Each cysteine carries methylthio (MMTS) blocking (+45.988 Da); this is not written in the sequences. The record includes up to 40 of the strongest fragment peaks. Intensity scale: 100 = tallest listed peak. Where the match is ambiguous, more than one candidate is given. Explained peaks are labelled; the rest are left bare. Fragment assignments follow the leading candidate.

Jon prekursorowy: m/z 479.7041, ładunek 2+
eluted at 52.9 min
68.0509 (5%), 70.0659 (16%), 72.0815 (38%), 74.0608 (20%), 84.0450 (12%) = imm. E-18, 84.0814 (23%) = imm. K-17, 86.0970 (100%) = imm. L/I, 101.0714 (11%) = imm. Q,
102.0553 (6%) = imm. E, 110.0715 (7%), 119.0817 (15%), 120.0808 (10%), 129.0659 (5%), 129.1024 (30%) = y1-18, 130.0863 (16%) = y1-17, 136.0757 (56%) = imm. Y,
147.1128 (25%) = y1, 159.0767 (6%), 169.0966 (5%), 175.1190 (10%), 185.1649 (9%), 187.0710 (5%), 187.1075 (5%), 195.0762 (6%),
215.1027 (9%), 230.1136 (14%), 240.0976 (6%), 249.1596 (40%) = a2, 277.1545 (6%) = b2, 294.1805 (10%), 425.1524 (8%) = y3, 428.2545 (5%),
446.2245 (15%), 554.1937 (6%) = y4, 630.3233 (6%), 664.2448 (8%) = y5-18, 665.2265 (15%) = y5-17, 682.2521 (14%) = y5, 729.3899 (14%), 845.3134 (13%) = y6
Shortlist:
#1 LYQECEK (99%)
Elemental formula: C40H63N9O14S2 | Mass error: +0.1 ppm | Intensity explained: 62% | Bond coverage: 5 of 6 | Neutral mass: 957.394 Da | Order taken from the database: C5-E6

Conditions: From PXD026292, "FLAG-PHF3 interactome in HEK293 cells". The sample material stems from Homo sapiens. Sample details: strain: HEK293T; material: cells (anti-FLAG immunoprecipitate); time: 48 h after transfection. Proteolysis was carried out with trypsin. Instrument: Q Exactive, HCD.